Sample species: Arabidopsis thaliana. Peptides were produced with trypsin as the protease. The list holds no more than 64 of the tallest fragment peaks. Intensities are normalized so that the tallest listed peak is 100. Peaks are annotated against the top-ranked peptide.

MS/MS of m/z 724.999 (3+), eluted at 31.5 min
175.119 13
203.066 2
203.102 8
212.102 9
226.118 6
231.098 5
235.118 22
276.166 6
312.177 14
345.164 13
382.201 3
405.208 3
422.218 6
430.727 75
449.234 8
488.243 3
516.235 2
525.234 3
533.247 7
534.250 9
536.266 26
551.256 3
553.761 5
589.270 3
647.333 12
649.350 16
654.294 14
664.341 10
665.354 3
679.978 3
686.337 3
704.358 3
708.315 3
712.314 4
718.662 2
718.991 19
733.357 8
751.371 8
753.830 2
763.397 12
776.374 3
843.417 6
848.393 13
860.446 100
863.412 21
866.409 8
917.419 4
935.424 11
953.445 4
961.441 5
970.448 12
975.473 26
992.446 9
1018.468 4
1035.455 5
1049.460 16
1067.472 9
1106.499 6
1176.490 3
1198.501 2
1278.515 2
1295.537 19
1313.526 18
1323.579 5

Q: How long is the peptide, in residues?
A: It contains 19 residues.

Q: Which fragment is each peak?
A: [(175.119, "y1 +R"), (312.177, "y2 +H"), (449.234, "y3 +H"), (536.266, "y4 +S"), (649.350, "y5 +L"), (763.397, "y6 +N"), (382.201, "y6^2+"), (860.446, "y7 +P"), (430.727, "y7^2+"), (975.473, "y8 +D"), (488.243, "y8^2+"), (553.761, "y9^2+ +M"), (654.294, "y11^2+ +SN"), (1018.468, "y18^2+"), (235.118, "b2 +HP"), (551.256, "b5 +QST"), (664.341, "b6 +L"), (751.371, "b7 +S"), (1067.472, "b10 +N[Deamidated]SN"), (1198.501, "b11 +M"), (1313.526, "b12 +D"), (843.417, "y7-NH3"), (422.218, "y7-NH3^2+"), (345.164, "b3-H2O"), (533.247, "b5-H2O"), (733.357, "b7-H2O"), (848.393, "b8-H2O"), (935.424, "b9-H2O"), (1049.460, "b10-H2O"), (525.234, "b10-H2O^2+"), (1295.537, "b12-H2O"), (718.991, "precursor-H2O^3+"), (203.066, "SN[Deamidated] internal"), (212.102, "PN internal"), (226.118, "PQ internal"), (686.337, "PNLSHH internal")]

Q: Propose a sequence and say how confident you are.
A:
  HPQSTLSN[Deamidated]SNMDPNLSHHR: 95%

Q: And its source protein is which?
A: UTP:RNA uridylyltransferase 1 (URT1, O64642), residues 189 to 207; number of other genes with the same peptide: 3.

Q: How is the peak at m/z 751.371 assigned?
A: The identity of the m/z 751.371 peak is b7: the first 7 residues (HPQSTLS), charge 1+.

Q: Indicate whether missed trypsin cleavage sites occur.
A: There are none.